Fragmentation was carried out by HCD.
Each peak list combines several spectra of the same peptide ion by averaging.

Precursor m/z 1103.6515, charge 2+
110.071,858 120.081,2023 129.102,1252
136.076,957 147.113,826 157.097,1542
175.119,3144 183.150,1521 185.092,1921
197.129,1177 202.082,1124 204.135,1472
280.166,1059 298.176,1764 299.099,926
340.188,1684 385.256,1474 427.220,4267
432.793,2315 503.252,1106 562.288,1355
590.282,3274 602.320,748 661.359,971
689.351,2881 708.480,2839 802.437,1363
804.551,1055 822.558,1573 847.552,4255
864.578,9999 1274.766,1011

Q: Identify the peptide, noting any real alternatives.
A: SPIEYVLIQLADPLLRPIR
Confidence in the match: 0.99

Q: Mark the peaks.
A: y1 175.119, y3 385.256, y7 864.578, b2 185.092, b3 298.176, b4 427.220, b5 590.282, b6 689.351, b7 802.437, y7-17 847.552, y11-17 1274.766, b3-18 280.166, a2 157.097, a5 562.288, a6 661.359, int. PIE 340.188, int. PIEY 503.252, int. PIEYV 602.320, immonium Y 136.076

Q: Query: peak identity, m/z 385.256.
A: Ion y3 is the peak at m/z 385.256: the last 3 residues (PIR), charge 1+.